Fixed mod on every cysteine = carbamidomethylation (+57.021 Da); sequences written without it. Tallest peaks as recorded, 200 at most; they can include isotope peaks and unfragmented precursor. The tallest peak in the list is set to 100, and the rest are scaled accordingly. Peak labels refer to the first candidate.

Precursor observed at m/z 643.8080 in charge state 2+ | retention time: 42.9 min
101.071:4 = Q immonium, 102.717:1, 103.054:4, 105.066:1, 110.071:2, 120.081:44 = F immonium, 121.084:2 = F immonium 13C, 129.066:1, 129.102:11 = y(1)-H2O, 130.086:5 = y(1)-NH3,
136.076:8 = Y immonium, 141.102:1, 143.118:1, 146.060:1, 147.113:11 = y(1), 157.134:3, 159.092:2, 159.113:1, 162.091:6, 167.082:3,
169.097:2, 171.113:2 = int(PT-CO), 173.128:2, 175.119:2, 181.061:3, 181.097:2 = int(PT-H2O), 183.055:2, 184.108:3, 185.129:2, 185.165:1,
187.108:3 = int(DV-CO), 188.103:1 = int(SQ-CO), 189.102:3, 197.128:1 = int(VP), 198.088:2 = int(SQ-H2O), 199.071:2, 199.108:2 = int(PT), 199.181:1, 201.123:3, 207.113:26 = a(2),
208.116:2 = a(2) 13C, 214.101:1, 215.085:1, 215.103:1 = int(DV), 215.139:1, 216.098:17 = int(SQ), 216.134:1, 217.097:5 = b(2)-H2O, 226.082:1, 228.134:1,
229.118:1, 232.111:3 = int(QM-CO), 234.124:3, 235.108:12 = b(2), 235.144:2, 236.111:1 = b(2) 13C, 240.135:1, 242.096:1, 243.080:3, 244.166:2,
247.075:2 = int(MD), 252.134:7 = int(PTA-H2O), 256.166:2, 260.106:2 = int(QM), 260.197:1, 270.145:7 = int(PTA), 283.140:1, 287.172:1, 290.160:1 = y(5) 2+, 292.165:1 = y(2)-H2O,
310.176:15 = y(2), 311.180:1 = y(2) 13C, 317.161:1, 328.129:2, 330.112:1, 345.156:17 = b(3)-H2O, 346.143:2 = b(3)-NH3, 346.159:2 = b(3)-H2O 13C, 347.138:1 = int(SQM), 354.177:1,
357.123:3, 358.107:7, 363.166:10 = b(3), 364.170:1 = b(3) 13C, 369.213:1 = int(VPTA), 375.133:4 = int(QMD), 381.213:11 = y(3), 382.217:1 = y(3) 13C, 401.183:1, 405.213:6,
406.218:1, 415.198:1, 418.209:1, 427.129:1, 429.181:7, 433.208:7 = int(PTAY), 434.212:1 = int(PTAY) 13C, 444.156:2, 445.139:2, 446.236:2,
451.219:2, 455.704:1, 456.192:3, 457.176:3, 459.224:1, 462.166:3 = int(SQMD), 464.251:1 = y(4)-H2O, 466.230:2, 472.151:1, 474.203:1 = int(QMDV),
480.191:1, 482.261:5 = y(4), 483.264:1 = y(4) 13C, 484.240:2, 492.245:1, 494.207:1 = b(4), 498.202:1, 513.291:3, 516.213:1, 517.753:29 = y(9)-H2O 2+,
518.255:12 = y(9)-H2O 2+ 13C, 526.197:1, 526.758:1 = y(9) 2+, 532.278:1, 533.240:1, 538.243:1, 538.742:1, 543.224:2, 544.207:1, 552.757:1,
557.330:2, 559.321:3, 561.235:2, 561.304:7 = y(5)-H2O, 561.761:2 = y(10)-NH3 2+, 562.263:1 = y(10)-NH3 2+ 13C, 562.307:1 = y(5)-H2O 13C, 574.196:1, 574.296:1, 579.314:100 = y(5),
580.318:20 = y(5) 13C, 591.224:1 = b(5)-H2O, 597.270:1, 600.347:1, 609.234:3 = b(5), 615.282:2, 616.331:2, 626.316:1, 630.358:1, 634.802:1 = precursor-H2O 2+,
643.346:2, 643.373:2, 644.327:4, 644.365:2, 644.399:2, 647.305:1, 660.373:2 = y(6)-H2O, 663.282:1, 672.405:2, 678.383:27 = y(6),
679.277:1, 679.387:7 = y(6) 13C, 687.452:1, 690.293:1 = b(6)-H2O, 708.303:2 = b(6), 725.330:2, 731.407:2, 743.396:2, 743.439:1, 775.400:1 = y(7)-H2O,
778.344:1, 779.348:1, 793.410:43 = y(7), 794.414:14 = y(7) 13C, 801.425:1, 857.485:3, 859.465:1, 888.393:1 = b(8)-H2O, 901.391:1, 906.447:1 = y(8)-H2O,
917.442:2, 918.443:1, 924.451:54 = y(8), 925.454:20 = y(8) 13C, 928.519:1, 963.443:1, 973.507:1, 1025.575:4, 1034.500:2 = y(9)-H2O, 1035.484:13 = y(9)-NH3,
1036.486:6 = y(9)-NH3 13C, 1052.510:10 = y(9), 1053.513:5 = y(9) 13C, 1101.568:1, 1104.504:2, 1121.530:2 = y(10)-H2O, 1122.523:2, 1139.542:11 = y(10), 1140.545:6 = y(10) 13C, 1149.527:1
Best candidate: FSQMDVPTAYK
ID confidence: confident
Molecular formula: C58H87N13O18S | Explained intensity: 76% | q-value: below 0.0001 | Source protein: D-glycerate transporter (SMUL_0617, A0AA86E1M0)

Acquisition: Organisms in this study: Sulfurospirillum multivorans and Sulfurospirillum cavolei NBRC 109482. Recorded for this sample: material: cells; extract: crude extract, short SDS gel cleanup. Digestion was done with trypsin. Instrument and fragmentation method: Orbitrap Fusion, HCD.